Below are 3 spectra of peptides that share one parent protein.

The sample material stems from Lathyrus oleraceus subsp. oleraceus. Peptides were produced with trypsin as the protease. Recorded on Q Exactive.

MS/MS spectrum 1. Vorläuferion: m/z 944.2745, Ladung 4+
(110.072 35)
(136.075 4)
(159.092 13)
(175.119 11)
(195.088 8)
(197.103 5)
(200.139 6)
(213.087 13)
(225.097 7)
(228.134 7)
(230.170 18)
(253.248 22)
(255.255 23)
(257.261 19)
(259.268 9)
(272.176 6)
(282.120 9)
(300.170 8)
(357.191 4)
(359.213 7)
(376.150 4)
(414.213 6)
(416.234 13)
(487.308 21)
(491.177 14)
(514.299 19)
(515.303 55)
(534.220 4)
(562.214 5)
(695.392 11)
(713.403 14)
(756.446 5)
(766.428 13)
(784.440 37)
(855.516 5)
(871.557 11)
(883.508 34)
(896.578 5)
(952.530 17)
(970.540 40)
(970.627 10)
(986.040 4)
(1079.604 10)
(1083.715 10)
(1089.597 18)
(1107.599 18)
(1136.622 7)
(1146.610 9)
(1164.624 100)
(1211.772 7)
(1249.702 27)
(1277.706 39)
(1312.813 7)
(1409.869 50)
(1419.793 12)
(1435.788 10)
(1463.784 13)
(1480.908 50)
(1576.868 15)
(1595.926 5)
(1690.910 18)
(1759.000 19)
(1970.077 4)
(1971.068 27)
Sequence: [TMT6plex]-EGVPTAVSHGLWLNIPDYDAPTQLVK[TMT6plex]PLER (high)
Assigned peaks:
110.072 imm H
136.075 imm Y
159.092 imm W
175.119 y1
195.088 int. HG
197.103 int. SH-CO
200.139 int. LN-CO
213.087 int. PD
225.097 int. SH
228.134 int. LN
230.170 cleaved tag
272.176 int. LW-CO
282.120 int. SHG
300.170 int. LW
357.191 int. GLW
359.213 b1
376.150 int. PDY
414.213 int. WLN
416.234 b2
487.308 a3
491.177 int. PDYD
514.299 y4
515.303 b3
562.214 int. PDYDA
695.392 y16^3
713.403 b5
756.446 a6
766.428 b6-H2O
784.440 b6
855.516 a7
871.557 y5
883.508 b7
896.578 int. PTQLVK[TMT6plex]
952.530 b8-H2O
970.540 b8
970.627 y6
986.040 y15^2
1079.604 a9
1083.715 y7
1089.597 b9-H2O
1107.599 b9
1136.622 a10
1146.610 b10-H2O
1164.624 b10
1211.772 y8
1249.702 a11
1277.706 b11
1312.813 y9
1409.869 y10
1435.788 a12
1463.784 b12
1480.908 y11
1576.868 b13
1595.926 y12
1690.910 b14
1759.000 y13
1971.068 y15

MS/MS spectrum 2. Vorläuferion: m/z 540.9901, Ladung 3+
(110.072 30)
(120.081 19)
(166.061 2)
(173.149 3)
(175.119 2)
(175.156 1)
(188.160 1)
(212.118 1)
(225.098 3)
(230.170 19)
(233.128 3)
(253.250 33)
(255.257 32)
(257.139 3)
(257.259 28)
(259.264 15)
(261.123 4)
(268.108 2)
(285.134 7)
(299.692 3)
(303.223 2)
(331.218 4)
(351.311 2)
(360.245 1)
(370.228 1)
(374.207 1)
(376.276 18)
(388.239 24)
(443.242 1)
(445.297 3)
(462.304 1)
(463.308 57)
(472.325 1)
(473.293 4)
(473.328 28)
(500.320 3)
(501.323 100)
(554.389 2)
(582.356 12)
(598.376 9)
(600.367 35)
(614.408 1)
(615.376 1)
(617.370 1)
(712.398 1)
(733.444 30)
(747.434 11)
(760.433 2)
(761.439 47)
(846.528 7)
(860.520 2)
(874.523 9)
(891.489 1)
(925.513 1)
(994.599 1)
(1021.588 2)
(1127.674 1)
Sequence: [TMT6plex]-TGLPYIFHSK[TMT6plex] (high)
Assigned peaks:
110.072 imm H
120.081 imm F
225.098 int. HS
230.170 cleaved tag
233.128 int. PY-CO
257.139 int. FH-CO
261.123 int. PY
285.134 int. FH
303.223 a1
331.218 b1
360.245 a2
370.228 b2-H2O
374.207 int. LPY
376.276 y1
388.239 b2
445.297 y2-H2O
463.308 y2
473.328 a3
501.323 b3
582.356 y3-H2O
598.376 b4
600.367 y3
733.444 a5
747.434 y4
761.439 b5
846.528 a6
860.520 y5
874.523 b6
1021.588 b7

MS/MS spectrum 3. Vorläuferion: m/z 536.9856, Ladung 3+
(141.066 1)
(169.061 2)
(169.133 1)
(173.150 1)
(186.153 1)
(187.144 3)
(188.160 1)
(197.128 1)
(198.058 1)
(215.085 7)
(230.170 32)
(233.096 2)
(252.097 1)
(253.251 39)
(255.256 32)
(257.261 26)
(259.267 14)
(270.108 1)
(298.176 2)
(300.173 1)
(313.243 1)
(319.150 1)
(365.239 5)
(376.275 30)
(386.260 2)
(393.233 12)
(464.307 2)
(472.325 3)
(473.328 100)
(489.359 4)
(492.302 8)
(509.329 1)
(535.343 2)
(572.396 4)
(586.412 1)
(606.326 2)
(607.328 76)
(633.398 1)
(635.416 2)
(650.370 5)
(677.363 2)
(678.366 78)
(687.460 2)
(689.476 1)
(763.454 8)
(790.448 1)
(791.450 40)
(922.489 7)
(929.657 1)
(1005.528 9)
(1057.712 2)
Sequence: [TMT6plex]-YVDAIMTIPK[TMT6plex] (high)
Assigned peaks:
215.085 int. MT-H2O
230.170 cleaved tag
233.096 int. MT
365.239 a1
376.275 y1
393.233 b1
464.307 a2
473.328 y2
492.302 b2
586.412 y3
607.328 b3
650.370 a4
678.366 b4
687.460 y4
763.454 a5
791.450 b5
922.489 b6
1005.528 b7-H2O

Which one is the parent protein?
UDP-arabinopyranose mutase (KIW84_036192, A0A9D4Y4X1, Pisum sativum).

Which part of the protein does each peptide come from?
EGVPTAVSHGLWLNIPDYDAPTQLVKPLER (156-185), YVDAIMTIPK (189-198), TGLPYIFHSK (256-265).

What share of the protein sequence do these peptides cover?
14% coverage, from 50 of 353 residues.